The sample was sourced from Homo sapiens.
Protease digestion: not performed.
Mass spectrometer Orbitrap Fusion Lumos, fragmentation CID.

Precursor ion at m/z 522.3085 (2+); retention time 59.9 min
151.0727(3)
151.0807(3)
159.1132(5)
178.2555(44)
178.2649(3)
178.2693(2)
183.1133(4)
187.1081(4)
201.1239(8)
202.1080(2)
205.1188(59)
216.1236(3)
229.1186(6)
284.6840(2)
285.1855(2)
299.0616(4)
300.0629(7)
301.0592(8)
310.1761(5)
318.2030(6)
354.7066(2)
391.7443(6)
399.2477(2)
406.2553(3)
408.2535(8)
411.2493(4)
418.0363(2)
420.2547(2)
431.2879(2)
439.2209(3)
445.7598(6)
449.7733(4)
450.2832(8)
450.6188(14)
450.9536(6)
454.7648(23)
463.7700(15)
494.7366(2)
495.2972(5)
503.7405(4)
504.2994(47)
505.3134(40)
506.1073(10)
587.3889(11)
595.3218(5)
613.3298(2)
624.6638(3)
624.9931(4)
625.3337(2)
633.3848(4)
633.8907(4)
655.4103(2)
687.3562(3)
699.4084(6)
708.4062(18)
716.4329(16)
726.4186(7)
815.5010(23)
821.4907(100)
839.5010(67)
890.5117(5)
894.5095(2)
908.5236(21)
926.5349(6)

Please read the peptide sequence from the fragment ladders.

The uncharged mass of the precursor at m/z 522.3085 (2+) is 1042.602 Da.

y series, C-terminal end first, starting from the mass of water plus a proton (19.018):
y2 205.1188: +186.1010 = a gap that fits S + V (order open)
y3 318.2030: +113.0842 = L/I
y4 431.2879: +113.0849 = L/I
y5 587.3889: +156.1010 = R
y6 716.4329: +129.0440 = E
y7 815.5010: +99.0681 = V
Step from the final y ion to the whole peptide (MH+): 228.11 = a gap that fits D + L/I, or E + V, or M + P (order open)

Reading the b ions from the N-terminus, with a proton (1.007) as the start:
b2 229.1186: +228.1113 = a gap that fits D + L/I, or E + V, or M + P (order open)
b? 613.3298: +384.2112 = a gap, left open
b? 726.4186: +113.0888 = L/I
b? 839.5010: +113.0824 = L/I
b? 926.5349: +87.0339 = S
Interval from the last b ion to the full peptide (MH+ less H2O): 99.06 = V

These steps get as far as (228.1113 Da)VERLLSV, leaving the gaps open. Read L as L or I.

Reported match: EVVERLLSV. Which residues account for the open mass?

- EV: calculated 228.111, observed 228.1113
Its calculated mass is 1042.602 Da, and the precursor gives 1042.602.

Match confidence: 0.99
Annotation:
205.1188  y2
318.2030  y3
431.2879  y4
587.3889  y5
716.4329  y6
815.5010  y7
408.2535  y7++
229.1186  b2
613.3298  b5
726.4186  b6
839.5010  b7
420.2547  b7++
926.5349  b8
463.7700  b8++
187.1081  y2-H2O
699.4084  y6-NH3
399.2477  y7-H2O++
310.1761  b3-H2O
439.2209  b4-H2O
595.3218  b5-H2O
708.4062  b6-H2O
354.7066  b6-H2O++
821.4907  b7-H2O
411.2493  b7-H2O++
908.5236  b8-H2O
454.7648  b8-H2O++
201.1239  a2